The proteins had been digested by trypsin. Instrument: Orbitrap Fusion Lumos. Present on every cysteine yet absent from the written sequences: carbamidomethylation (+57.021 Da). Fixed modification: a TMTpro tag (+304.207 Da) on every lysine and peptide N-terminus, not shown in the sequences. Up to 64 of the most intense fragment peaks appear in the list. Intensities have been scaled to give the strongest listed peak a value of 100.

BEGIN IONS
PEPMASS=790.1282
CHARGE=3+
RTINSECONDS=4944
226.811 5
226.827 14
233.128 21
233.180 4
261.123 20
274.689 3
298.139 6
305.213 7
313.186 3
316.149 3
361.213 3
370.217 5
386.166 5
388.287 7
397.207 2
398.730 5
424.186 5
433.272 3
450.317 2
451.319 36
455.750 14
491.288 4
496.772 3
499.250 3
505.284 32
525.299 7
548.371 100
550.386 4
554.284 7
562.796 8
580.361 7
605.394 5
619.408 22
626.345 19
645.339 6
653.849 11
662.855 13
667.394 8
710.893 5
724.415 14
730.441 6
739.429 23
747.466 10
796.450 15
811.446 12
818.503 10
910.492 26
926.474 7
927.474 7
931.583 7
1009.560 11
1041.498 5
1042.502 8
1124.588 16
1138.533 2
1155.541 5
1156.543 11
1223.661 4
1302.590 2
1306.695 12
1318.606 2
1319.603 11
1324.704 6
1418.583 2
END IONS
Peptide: GYTLGNVDVTIIAQAPK (prob. 99%)
Formula: C95[13C]14H180N22[15N]4O31; Theoretical neutral mass: 2367.3659 Da; Error: -1.3 ppm; Explained intensity: 53%; Backbone bonds with an ion: 15 of 16; Observed mass: 2367.363 Da; Residues whose order the peaks leave open: G1-Y2
Assigned peaks:
274.689	y2(2+)
298.139	DVT-18 internal
305.213	tag ion
313.186	IAQ internal
316.149	DVT internal
386.166	GNVD internal
451.319	y1
525.299	b2
548.371	y2
619.408	y3
626.345	b3
730.441	y4-17
739.429	b4
747.466	y4
796.450	b5
818.503	y5
910.492	b6
931.583	y6
1009.560	b7
1124.588	b8
1223.661	b9
1306.695	b10-18
1324.704	b10